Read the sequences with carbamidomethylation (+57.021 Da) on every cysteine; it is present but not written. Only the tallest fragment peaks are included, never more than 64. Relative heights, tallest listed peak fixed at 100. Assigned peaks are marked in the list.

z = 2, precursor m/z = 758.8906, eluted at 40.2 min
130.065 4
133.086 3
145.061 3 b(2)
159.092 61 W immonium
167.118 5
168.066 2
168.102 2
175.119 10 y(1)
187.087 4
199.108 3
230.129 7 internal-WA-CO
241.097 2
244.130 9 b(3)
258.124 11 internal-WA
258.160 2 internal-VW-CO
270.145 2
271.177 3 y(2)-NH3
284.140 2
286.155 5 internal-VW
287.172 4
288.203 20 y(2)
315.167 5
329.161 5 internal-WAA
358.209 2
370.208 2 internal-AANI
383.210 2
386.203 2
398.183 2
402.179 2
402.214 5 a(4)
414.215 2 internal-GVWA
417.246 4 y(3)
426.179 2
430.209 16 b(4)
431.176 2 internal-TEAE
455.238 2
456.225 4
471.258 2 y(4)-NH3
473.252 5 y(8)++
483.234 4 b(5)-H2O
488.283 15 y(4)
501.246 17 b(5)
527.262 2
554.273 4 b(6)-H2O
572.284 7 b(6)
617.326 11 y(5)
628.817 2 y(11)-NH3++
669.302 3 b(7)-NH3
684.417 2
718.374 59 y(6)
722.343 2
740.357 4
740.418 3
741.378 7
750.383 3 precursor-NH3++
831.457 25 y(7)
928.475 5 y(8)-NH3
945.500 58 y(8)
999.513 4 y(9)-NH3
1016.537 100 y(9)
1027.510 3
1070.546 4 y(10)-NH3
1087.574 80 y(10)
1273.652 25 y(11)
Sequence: SGVWAANITEAEIR
Conf.: 99%
Also possible: none in contention
PTMs: none
Molecular formula: C66H105N19O22
Mass error: -1.0 ppm
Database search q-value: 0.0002
Observed mass: 1515.767 Da

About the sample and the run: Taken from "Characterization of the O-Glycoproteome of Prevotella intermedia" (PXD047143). Source species: Prevotella intermedia ATCC 25611 = DSM 20706. Recorded for this sample: strain: ATCC 25611. The sample was digested using trypsin. Source instrument: Orbitrap Fusion Lumos.